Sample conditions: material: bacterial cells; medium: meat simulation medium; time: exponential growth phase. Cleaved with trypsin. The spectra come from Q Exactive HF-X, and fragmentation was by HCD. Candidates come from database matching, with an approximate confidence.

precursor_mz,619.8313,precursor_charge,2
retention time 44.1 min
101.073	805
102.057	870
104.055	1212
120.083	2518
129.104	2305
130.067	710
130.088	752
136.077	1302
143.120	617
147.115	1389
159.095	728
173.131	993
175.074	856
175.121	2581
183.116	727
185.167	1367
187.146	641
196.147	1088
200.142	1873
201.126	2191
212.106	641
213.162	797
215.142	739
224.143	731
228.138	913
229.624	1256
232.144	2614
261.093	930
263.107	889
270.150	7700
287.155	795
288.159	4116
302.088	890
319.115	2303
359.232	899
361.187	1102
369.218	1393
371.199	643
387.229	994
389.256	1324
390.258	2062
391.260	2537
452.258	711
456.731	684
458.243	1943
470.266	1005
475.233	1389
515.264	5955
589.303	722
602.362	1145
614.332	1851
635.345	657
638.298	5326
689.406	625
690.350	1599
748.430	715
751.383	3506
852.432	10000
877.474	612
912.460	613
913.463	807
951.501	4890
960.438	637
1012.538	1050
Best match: SSIVTLYNEGR
How sure: fair, 75%
Observed mass: 1237.648 Da
Fragment assignments:
101.073	805 <unknown>
102.057	870 <imm. E>
104.055	1212 <unknown>
120.083	2518 <unknown>
129.104	2305 <unknown>
130.067	710 <unknown>
130.088	752 <unknown>
136.077	1302 <imm. Y>
143.120	617 <unknown>
147.115	1389 <unknown>
159.095	728 <unknown>
173.131	993 <SI-CO internal>
175.074	856 <b2>
175.121	2581 <y1>
183.116	727 <SI-H2O internal>
185.167	1367 <IV-CO internal>
187.146	641 <TL-CO internal>
196.147	1088 <unknown>
200.142	1873 <unknown>
201.126	2191 <SI internal>
212.106	641 <unknown>
213.162	797 <IV internal>
215.142	739 <TL internal>
224.143	731 <unknown>
228.138	913 <unknown>
229.624	1256 <unknown>
232.144	2614 <y2>
261.093	930 <unknown>
263.107	889 <unknown>
270.150	7700 <b3-H2O>
287.155	795 <unknown>
288.159	4116 <b3>
302.088	890 <unknown>
319.115	2303 <unknown>
359.232	899 <a4>
361.187	1102 <y3>
369.218	1393 <b4-H2O>
371.199	643 <unknown>
387.229	994 <b4>
389.256	1324 <unknown>
390.258	2062 <unknown>
391.260	2537 <unknown>
452.258	711 <unknown>
456.731	684 <unknown>
458.243	1943 <unknown>
470.266	1005 <b5-H2O>
475.233	1389 <y4>
515.264	5955 <unknown>
589.303	722 <unknown>
602.362	1145 <unknown>
614.332	1851 <unknown>
635.345	657 <unknown>
638.298	5326 <y5>
689.406	625 <unknown>
690.350	1599 <unknown>
748.430	715 <unknown>
751.383	3506 <y6>
852.432	10000 <y7>
877.474	612 <unknown>
912.460	613 <unknown>
913.463	807 <unknown>
951.501	4890 <y8>
960.438	637 <unknown>
1012.538	1050 <unknown>